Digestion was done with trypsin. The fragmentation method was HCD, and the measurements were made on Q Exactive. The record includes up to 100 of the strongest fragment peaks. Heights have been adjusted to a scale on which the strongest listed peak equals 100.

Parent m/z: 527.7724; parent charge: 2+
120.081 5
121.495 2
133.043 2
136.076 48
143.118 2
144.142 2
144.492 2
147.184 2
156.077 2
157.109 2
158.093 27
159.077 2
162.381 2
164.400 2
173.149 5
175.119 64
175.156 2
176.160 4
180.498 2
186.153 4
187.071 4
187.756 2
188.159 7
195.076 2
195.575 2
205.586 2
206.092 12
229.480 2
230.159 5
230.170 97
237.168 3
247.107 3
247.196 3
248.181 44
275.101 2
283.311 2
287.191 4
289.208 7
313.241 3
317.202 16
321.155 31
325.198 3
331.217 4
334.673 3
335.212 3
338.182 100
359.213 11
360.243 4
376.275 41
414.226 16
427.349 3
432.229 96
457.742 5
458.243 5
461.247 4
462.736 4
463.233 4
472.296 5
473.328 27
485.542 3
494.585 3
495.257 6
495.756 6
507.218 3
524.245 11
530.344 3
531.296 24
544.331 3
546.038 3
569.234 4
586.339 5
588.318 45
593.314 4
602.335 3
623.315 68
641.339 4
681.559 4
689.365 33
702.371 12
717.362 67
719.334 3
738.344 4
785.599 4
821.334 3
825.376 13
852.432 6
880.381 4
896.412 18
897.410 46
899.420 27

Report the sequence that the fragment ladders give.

Precursor: m/z 527.7724; charge: 2+; neutral mass: 1053.530 Da.

y series, C-terminal end first, starting from the mass of water plus a proton (19.018):
y1 175.119: +156.101 = R
y2 338.182: +163.063 = Y
y ion 524.245: +186.063 = a gap that fits W, or A + D, or E + G (order open)
y ion 623.315: +99.070 = V
y ion 738.344: +115.029 = D
From: last y ion; to: whole peptide (MH+); difference: 316.19 = S with the terminal +229.16

b ions read from the N-terminal end; the starting point is a proton (1.007):
b1 317.202: +316.195 = S with the terminal +229.16
b2 432.229: +115.027 = D
b3 531.296: +99.067 = V
b4 588.318: +57.022 = G
b5 717.362: +129.044 = E
Step from the last b ion to MH+ less water: 319.16 = a gap that fits R + Y (order open)

(+229.16)-SDVGEYR, calculated mass 1053.529 Da, is the peptide that was matched.

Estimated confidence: 98%
Fragment annotation:
136.076,Imm-Y
157.109,y1-H2O
158.093,y1-NH3
159.077,int. GE-CO
175.119,y1
187.071,int. GE
230.170,cleaved tag
289.208,a1
317.202,b1
321.155,y2-NH3
338.182,y2
432.229,b2
507.218,y4-NH3
524.245,y4
531.296,b3
588.318,b4
623.315,y5
689.365,a5
717.362,b5
738.344,y6